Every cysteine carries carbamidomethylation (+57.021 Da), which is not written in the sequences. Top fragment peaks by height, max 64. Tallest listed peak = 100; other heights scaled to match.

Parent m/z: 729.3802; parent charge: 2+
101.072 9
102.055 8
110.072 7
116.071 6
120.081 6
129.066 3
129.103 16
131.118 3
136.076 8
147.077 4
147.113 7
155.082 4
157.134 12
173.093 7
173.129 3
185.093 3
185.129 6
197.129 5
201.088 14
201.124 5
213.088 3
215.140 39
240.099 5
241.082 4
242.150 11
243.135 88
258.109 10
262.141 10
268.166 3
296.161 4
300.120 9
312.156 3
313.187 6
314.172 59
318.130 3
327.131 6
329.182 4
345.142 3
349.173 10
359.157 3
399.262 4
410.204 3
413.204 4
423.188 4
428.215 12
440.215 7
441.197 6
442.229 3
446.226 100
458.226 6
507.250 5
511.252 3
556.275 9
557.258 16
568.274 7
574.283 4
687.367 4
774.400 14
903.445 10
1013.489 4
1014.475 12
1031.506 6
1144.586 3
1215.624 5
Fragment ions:
147.113 y1 +K
262.141 y2 +D
349.173 y3 +S
446.226 y4 +P
574.283 y5 +Q
687.367 y6 +L
774.400 y7 +S
903.445 y8 +E
1031.506 y9 +Q
1144.586 y10 +I
1215.624 y11 +A
243.135 b2 +IE
314.172 b3 +A
129.103 y1-H2O
428.215 y4-H2O
556.275 y5-H2O
557.258 y5-NH3
1013.489 y9-H2O
1014.475 y9-NH3
507.250 y9-H2O++
296.161 b3-H2O
215.140 a2
157.134 internal AI-CO
173.093 internal EA-CO
173.129 internal SL-CO
185.093 internal PS
185.129 internal AI
201.088 internal EA
201.124 internal SL
240.099 internal QE-H2O
242.150 internal IQ
258.109 internal QE
300.120 internal PSD
313.187 internal AIQ
327.131 internal QES-H2O
329.182 internal SLQ
345.142 internal QES
442.229 internal EAIQ
458.226 internal IQES
101.072 imm Q
102.055 imm E
Proposed sequence: IEAIQESLQPSDK (prob. 0.99)
Monoisotopic mass: 1456.7409 Da
Precursor mass error: +3.4 ppm
Share of listed intensity explained: 85%
Cleavages seen: 11 of 12
Stretches of unproven order: I1-E2

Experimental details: Sample species: Homo sapiens. Fragmentation type: HCD.